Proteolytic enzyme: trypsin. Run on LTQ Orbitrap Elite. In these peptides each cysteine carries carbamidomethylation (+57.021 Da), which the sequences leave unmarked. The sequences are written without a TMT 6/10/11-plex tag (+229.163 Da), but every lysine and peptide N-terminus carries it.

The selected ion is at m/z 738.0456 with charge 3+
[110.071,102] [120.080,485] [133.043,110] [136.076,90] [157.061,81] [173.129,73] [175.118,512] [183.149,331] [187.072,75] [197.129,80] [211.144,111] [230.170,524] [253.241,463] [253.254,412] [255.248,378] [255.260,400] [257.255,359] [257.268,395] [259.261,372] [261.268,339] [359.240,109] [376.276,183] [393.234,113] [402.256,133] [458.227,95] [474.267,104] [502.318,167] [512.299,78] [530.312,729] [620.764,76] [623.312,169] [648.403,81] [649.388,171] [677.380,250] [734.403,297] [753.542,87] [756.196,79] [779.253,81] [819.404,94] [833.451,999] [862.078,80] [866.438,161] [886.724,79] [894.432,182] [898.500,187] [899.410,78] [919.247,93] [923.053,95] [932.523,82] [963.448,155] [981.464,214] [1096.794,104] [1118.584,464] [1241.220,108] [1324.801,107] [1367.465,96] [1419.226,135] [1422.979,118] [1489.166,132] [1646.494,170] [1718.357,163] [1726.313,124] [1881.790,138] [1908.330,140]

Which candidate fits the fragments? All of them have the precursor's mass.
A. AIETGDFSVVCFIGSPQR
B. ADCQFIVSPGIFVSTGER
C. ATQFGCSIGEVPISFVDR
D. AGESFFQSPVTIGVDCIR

Final answer: C, ATQFGCSIGEVPISFVDR.

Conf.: 99%
Annotation: 120.080 = imm(F), 133.043 = imm(C(cam)), 175.118 = y1+, 230.170 = intact tag, 402.256 = b2+, 502.318 = a3+, 512.299 = b3-H2O+, 530.312 = b3+, 623.312 = y5+, 649.388 = a4+, 677.380 = b4+, 734.403 = b5+, 833.451 = y7+, 866.438 = a6+, 894.432 = b6+, 932.523 = y8+, 963.448 = b7-H2O+, 981.464 = b7+, 1118.584 = y10+